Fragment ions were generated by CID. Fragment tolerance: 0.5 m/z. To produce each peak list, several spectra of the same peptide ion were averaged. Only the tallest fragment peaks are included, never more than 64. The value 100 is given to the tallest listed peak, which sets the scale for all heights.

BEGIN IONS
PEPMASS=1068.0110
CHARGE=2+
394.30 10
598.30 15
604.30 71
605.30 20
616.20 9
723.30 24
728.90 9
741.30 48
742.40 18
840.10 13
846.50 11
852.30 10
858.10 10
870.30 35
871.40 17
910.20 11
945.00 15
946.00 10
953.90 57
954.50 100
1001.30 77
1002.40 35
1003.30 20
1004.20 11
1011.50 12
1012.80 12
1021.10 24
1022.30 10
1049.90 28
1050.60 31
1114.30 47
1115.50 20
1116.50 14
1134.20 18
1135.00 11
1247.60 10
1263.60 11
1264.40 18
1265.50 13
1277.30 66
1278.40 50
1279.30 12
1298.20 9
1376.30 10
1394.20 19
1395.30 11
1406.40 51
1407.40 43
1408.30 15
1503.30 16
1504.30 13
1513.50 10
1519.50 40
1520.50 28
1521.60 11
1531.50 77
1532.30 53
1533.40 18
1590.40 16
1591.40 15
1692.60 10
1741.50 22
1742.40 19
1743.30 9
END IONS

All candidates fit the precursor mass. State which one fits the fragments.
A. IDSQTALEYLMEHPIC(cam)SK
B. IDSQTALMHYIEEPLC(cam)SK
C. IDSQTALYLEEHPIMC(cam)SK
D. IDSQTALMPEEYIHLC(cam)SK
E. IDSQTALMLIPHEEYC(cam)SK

Best fit: A

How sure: 99%
Ions assigned: {"604.30": "y5", "741.30": "y6", "870.30": "y7", "1001.30": "y8", "1114.30": "y9", "1277.30": "y10", "1406.40": "y11", "1519.50": "y12", "1590.40": "y13", "846.50": "y14^2+", "910.20": "y15^2+", "953.90": "y16^2+", "1011.50": "y17^2+", "616.20": "b6", "858.10": "b8", "1021.10": "b9", "1134.20": "b10", "1531.50": "b13", "1741.50": "b15", "840.10": "b8-H2O", "1376.30": "b12-H2O", "1513.50": "b13-H2O", "605.30": "y5 13C", "742.40": "y6 13C", "871.40": "y7 13C", "1002.40": "y8 13C", "1115.50": "y9 13C", "1135.00": "b10 13C", "1278.40": "y10 13C", "1407.40": "y11 13C", "1520.50": "y12 13C", "1532.30": "b13 13C", "1591.40": "y13 13C", "1742.40": "b15 13C"}